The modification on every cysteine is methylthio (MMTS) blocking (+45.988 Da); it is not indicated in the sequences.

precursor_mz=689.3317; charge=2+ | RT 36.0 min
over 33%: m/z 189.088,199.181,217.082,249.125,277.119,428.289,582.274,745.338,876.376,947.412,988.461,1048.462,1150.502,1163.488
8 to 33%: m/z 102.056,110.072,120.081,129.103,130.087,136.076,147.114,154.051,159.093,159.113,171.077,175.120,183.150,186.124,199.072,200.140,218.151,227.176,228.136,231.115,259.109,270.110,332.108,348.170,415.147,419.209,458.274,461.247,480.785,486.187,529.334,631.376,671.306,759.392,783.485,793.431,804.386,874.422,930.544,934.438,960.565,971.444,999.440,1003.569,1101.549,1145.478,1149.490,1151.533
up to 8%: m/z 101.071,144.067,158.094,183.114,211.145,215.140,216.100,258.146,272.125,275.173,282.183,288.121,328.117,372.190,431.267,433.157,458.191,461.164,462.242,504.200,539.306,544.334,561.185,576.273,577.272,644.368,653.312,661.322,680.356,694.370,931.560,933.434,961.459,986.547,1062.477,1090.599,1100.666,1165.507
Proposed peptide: EFINDDDTPIAK
P(correct): 99%
Calculated monoisotopic mass: 1376.6460 Da
Precursor error: +2.1 ppm
Matched intensity: 26%
Source protein: Nicotinamide riboside kinase (NRK1, P53915)
Protein positions: 214-225
Species: Saccharomyces cerevisiae
Measured neutral mass: 1376.649 Da
Residues the ladder does not order: E1-F2, P9-I10
Explained peaks: 147.114 [y1] | 218.151 [y2] | 428.289 [y4] | 529.334 [y5] | 644.368 [y6] | 759.392 [y7] | 874.422 [y8] | 988.461 [y9] | 1101.549 [y10] | 277.119 [b2] | 129.103 [y1-H2O] | 130.087 [y1-NH3] | 200.140 [y2-H2O] | 971.444 [y9-NH3] | 259.109 [b2-H2O] | 372.190 [b3-H2O] | 102.056 [a1] | 249.125 [a2] | 282.183 [int(PIA)] | 332.108 [int(DDT)] | 458.191 [int(INDD)] | 120.081 [immonium F]

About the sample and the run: This sample is of Saccharomyces cerevisiae origin. The sample: material: mitochondria; method: Orbitrap Exploris 480, DDA positive mode. Enzyme used for proteolysis: trypsin.